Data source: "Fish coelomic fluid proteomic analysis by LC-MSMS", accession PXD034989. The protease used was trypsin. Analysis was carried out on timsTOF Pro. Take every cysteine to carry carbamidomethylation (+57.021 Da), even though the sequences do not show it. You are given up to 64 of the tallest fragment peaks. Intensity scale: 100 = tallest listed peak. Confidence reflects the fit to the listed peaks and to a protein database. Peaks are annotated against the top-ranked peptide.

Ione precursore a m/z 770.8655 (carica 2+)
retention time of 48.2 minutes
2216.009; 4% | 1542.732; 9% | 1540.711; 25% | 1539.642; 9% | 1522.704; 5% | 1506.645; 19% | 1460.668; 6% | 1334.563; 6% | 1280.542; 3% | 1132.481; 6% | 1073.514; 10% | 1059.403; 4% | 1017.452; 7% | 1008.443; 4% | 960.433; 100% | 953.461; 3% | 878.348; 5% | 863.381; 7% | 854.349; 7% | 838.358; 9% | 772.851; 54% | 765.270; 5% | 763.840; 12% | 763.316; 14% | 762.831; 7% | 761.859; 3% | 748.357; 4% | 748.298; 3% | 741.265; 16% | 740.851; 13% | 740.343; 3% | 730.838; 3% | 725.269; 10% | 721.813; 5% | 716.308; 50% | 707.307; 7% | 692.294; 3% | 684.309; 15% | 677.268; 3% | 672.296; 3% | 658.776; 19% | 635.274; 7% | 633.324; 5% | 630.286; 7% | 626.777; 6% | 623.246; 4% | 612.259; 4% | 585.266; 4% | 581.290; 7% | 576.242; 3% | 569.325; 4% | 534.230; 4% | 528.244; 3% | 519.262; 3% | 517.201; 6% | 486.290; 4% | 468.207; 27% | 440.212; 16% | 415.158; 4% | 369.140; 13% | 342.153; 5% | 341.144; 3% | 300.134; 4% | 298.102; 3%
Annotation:
- 635.274: y4+
- 863.381: y6+ +VE
- 960.433: y7+ +P
- 1073.514: y8+ +I
- 298.102: b3+ +[Gln->pyro-Glu]-QEG
- 369.140: b4+ +A
- 468.207: b5+ +V
- 581.290: b6+ +I
- 341.144: a4+
- 440.212: a5+
- 761.859: parent-H2O++
- 1540.711: parent+
What it could be:
1. [Gln->pyro-Glu]-QEGAVIPVECHYR: firm
PTMs: cyclisation to pyroglutamate on the N-terminus | Elemental formula: C67H101N19O21S | Mass error: +1.6 ppm | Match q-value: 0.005 | Observed mass: 1539.716 Da | Residues whose order the peaks leave open: Q1-G3, V8-E9, C10-R13